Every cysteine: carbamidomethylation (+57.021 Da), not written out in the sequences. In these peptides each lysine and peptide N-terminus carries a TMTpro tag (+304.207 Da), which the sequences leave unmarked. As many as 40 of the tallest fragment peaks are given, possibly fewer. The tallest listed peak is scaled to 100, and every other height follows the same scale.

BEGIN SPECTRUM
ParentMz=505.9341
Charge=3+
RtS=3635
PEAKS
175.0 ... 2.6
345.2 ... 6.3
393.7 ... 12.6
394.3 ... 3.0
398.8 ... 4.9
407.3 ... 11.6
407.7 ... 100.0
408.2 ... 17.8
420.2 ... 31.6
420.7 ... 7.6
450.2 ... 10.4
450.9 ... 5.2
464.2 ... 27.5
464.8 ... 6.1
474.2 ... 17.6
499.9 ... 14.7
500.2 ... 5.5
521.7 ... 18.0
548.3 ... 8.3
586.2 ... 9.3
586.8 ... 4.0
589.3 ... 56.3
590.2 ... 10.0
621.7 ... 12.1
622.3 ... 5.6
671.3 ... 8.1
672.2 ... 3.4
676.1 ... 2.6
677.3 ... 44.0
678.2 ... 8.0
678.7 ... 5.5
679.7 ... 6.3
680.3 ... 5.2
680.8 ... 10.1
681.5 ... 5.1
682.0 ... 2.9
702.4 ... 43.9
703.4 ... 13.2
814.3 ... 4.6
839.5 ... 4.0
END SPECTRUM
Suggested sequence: GWEHLDEAVR 0.99
Mods: only the fixed ones | Formula: C61[13C]7H103N17[15N]2O20 | Error: +0.2 ppm | Intensity explained: 76% | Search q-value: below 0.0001
Peak identities:
m/z 175.0: y1
m/z 345.2: y3
m/z 407.7: b4^2
m/z 420.2: y7^2
m/z 464.2: b5^2
m/z 474.2: y4
m/z 499.9: parent-H2O^3
m/z 521.7: b6^2
m/z 548.3: b2
m/z 586.2: b7^2
m/z 589.3: y5
m/z 590.2: y5 M+1
m/z 621.7: b8^2
m/z 671.3: b9^2
m/z 677.3: b3
m/z 678.2: b3 M+1
m/z 702.4: y6
m/z 703.4: y6 M+1
m/z 814.3: b4
m/z 839.5: y7

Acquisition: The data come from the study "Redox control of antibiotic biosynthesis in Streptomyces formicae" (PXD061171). Sample species: Streptomyces formicae. Experimental condition: material: whole-cell biomass; medium: SFM agar; time: 5 days growth. Digest: trypsin. Data were collected with CID fragmentation on Orbitrap Eclipse. Fragment tolerance: 0.5 m/z.